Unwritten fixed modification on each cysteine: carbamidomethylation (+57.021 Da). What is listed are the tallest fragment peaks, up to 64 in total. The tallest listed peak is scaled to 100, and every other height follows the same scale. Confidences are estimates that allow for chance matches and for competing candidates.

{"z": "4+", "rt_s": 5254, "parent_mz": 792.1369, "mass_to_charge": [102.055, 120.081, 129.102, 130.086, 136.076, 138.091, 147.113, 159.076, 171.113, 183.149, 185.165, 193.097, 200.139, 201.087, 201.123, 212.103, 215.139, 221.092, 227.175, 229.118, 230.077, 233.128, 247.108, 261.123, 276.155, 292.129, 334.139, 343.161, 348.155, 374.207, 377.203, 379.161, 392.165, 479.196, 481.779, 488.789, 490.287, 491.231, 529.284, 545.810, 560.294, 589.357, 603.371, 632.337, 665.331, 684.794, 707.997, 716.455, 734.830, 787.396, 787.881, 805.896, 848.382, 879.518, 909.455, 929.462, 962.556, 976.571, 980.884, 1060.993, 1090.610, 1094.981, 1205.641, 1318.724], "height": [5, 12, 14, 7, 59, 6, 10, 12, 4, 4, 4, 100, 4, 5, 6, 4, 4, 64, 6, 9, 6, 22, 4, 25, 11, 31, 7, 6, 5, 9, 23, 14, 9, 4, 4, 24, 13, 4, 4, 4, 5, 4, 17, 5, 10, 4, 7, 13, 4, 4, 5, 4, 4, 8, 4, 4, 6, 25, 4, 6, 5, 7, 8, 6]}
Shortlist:
1. GYASPYM(ox)VTDSDKMEAVLDNPYILITDK: 0.30
2. GYASPYMVTDSDKM(ox)EAVLDNPYILITDK: 0.25
Too few site-determining ions to place the modification firmly.
Assigned peaks (best match): 102.055 = E immonium; 129.102 = y1-H2O; 130.086 = y1-NH3; 136.076 = Y immonium; 147.113 = y1; 159.076 = AS internal; 171.113 = AV internal; 193.097 = a2; 201.087 = EA internal; 201.123 = VT internal; 212.103 = NP internal; 215.139 = IT internal; 221.092 = b2; 227.175 = IL internal; 229.118 = LD internal; 230.077 = DN internal; 233.128 = PY-CO internal; 261.123 = PY internal; 292.129 = b3; 343.161 = LDN internal; 348.155 = SPY internal; 374.207 = PYI internal; 379.161 = b4; 481.779 = y8(2+); 589.357 = y5; 787.881 = precursor-NH3(4+); 962.556 = y8

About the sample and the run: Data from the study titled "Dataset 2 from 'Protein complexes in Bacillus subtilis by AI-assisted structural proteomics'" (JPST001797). In terms of species, the sample is from Bacillus subtilis subsp. subtilis str. 168. Sample conditions: strain: 168; material: cell debris (insoluble fraction); treatment: in-cell crosslinking with DSSO; fraction: SCX 1, SEC 6. The protease used was trypsin. The experiment used Q Exactive HF as its mass spectrometer.